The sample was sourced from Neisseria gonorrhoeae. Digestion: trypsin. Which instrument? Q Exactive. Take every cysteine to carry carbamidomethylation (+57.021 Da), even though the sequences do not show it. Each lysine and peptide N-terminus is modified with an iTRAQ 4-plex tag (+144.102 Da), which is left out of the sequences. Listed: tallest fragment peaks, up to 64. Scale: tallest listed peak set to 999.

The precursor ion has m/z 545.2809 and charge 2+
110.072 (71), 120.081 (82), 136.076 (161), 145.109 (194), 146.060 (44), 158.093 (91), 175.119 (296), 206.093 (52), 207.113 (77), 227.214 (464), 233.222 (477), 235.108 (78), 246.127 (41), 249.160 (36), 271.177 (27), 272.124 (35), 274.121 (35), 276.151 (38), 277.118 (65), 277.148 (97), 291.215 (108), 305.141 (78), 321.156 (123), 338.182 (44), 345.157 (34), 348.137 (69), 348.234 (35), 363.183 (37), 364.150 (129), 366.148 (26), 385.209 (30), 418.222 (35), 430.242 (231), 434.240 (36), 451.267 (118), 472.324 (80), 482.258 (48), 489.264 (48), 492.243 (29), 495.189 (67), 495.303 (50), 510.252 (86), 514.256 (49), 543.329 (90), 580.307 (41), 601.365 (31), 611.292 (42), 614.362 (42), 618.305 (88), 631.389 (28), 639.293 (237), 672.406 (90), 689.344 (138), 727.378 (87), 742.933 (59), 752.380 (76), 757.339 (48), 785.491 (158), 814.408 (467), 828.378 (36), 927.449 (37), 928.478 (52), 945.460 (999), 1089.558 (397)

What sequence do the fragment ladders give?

Taking the precursor at m/z 545.2809 with its charge of 2+, we get a neutral mass of 1088.547 Da.

Reading the y ions from the C-terminus, with water plus a proton (19.018) as the start:
y1 175.119: +156.101 = R
y2 338.182: +163.063 = Y
y3 451.267: +113.085 = L/I
y4 580.307: +129.040 = E
y5 727.378: +147.071 = F
y6 814.408: +87.030 = S
From: last y ion; to: whole peptide (MH+); difference: 275.15 = M with the terminal +144.10

Start at 1.007 (a proton) and follow the b series from the N-terminus:
b1 276.151: +275.144 = M with the terminal +144.10
b2 363.183: +87.032 = S
b3 510.252: +147.069 = F
b4 639.293: +129.041 = E
b5 752.380: +113.087 = L/I
Going from the last b ion to the whole peptide (MH+ minus water): 319.16 = perhaps R + Y (order unknown)

Peptide: MSFEIYR | calculated mass: 1088.545 Da. Telling L from I takes more than these masses.

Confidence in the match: secure, 99%
Peak annotations:
- y1, 175.12
- y2, 338.18
- y3, 451.27
- y4, 580.31
- y5, 727.38
- y6, 814.41
- b1, 276.15
- b2, 363.18
- b3, 510.25
- b4, 639.29
- b5, 752.38
- y1-NH3, 158.09
- y2-NH3, 321.16
- y3-NH3, 434.24
- b3-H2O, 492.24
- a3, 482.26
- p, 1089.56
- int(SFE), 364.15
- imm. F, 120.08
- imm. Y, 136.08
- whole tag, 145.11